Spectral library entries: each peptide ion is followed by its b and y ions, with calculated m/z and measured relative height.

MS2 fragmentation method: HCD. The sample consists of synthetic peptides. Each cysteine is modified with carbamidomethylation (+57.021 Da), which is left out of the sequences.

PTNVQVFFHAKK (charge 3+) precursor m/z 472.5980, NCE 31
> 777.441 100 "y6"
> 630.372 73 "y5"
> 659.867 66 "y11 2+"
> 876.509 65 "y7"
> 540.278 61 "b5"
> 412.219 59 "b4"
> 483.304 53 "y4"
> 313.151 47 "b3"
> 1004.568 37 "y8"
> 346.245 36 "y3"
> 147.113 35 "y1"
> 199.108 31 "b2"
> 639.346 29 "b6"
> 609.343 24 "y10 2+"
> 275.208 18 "y2"
> 552.322 17 "y9 2+"
> 389.224 13 "y6 2+"
> 242.156 12 "y4 2+"
> 315.690 10 "y5 2+"
> 502.787 10 "y8 2+"
> 1103.636 9 "y9"
> 438.758 5 "y7 2+"
> 786.414 3 "b7"

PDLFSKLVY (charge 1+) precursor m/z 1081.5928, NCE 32
> 801.451 100 "b7"
> 326.171 86 "b3"
> 900.519 65 "b8"
> 688.366 63 "b6"
> 473.239 44 "b4"
> 213.087 39 "b2"
> 560.271 33 "b5"
> 522.329 15 "y4"
> 609.361 10 "y5"
> 756.429 6 "y6"
> 281.150 3 "y2"

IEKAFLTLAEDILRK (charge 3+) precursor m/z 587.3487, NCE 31
> 759.456 100 "y13 2+"
> 844.489 54 "y7"
> 773.452 50 "y6"
> 695.409 47 "y12 2+"
> 823.977 39 "y14 2+"
> 644.409 37 "y5"
> 803.466 27 "b7"
> 422.748 26 "y7 2+"
> 243.134 25 "b2"
> 659.890 24 "y11 2+"
> 479.290 16 "y8 2+"
> 529.382 16 "y4"
> 957.573 16 "y8"
> 416.298 14 "y3"
> 1058.620 13 "y9"
> 529.814 10 "y9 2+"
> 586.356 10 "y10 2+"
> 702.419 10 "b6"
> 387.229 9 "y6 2+"
> 147.113 8 "y1"
> 265.195 8 "y4 2+"
> 442.266 8 "b4"
> 458.779 8 "b8 2+"
> 916.550 8 "b8"
> 322.708 7 "y5 2+"
> 589.334 7 "b5"
> 402.237 6 "b7 2+"
> 371.229 5 "b3"
> 303.214 4 "y2"
> 1171.704 4 "y10"
> 494.297 3 "b9 2+"
> 807.467 3 "b14 2+"
> 987.587 3 "b9"
> 1231.657 3 "b11"
> 1318.773 3 "y11"

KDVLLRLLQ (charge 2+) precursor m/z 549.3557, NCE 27
> 476.321 100 "b8 2+"
> 969.609 92 "y8"
> 854.582 50 "y7"
> 755.514 46 "y6"
> 642.430 44 "y5"
> 244.129 40 "b2"
> 343.198 31 "b3"
> 529.346 25 "y4"
> 147.076 23 "y1"
> 456.282 17 "b4"
> 951.635 15 "b8"
> 419.779 12 "b7 2+"
> 569.366 12 "b5"
> 260.160 10 "y2"
> 838.551 10 "b7"
> 725.467 8 "b6"
> 363.237 4 "b6 2+"
> 373.245 2 "y3"